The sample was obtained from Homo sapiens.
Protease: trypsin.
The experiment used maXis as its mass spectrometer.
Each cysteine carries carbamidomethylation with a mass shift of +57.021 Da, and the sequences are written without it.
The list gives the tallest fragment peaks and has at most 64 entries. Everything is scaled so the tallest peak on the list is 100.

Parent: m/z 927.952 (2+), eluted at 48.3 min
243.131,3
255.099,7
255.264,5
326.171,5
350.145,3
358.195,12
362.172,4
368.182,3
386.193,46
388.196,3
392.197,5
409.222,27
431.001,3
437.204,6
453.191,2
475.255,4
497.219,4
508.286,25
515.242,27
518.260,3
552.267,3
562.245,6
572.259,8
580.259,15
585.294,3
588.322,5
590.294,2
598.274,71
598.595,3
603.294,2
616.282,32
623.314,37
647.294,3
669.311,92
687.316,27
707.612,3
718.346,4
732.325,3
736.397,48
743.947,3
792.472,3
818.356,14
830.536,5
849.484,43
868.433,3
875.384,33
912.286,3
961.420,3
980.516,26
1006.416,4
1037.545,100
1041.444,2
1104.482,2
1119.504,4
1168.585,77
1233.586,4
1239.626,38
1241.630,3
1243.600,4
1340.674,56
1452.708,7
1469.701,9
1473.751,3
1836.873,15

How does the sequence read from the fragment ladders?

A precursor at m/z 927.952 with charge 2+ means a neutral mass of 1853.889 Da.

y ladder (C-terminus first), start = water + proton (19.018):
y(n) 409.222: +390.204 = a stretch of undetermined residues
y(n) 508.286: +99.064 = V
y(n) 623.314: +115.028 = D
y(n) 736.397: +113.083 = L/I
y(n) 849.484: +113.087 = L/I
y(n) 980.516: +131.032 = M
y(n) 1037.545: +57.029 = G
y(n) 1168.585: +131.040 = M
y(n) 1239.626: +71.041 = A
y(n) 1340.674: +101.048 = T
y(n) 1469.701: +129.027 = E
Beyond the last y ion, up to the whole peptide (MH+): 385.20 = a stretch of undetermined residues

Reading from the N-terminal end, the b series starts at a proton (1.007):
b(n) 386.193: +385.186 = a stretch of undetermined residues
b(n) 515.242: +129.049 = E
b(n) 616.282: +101.040 = T
b(n) 687.316: +71.034 = A
b(n) 818.356: +131.040 = M
b(n) 875.384: +57.028 = G
b(n) 1006.416: +131.032 = M
b(n) 1119.504: +113.088 = L/I

Reading, N- to C-terminus: <gap 385.186>ETAMGMLLDV<gap 390.204> (unresolved stretches are given as masses). L is written for L/I.

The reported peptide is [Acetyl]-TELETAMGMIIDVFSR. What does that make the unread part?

385.186 = [Acetyl]-TEL (calculated 385.185)
390.204 = FSR (calculated 390.202)
The whole peptide comes to 1853.890 Da, against 1853.889 measured.

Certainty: 99%
Labelled peaks: y9 (1037.545) | b6-18 (669.311) | y10 (1168.585) | b5-18 (598.274) | y12 (1340.674) | y6 (736.397) | b3 (386.193) | y7 (849.484) | y11 (1239.626) | y5 (623.314) | b8 (875.384) | b5 (616.282) | y3 (409.222) | b4 (515.242) | b6 (687.316) | y8 (980.516) | y4 (508.286) | b7 (818.356) | a3 (358.195) | y13 (1469.701) | y13-17 (1452.708) | b2-18 (255.099) | y3-17 (392.197) | b4-18 (497.219) | b9 (1006.416) | int. IDVF (475.255) | b10 (1119.504) | int. DVF (362.172) | b3-18 (368.182)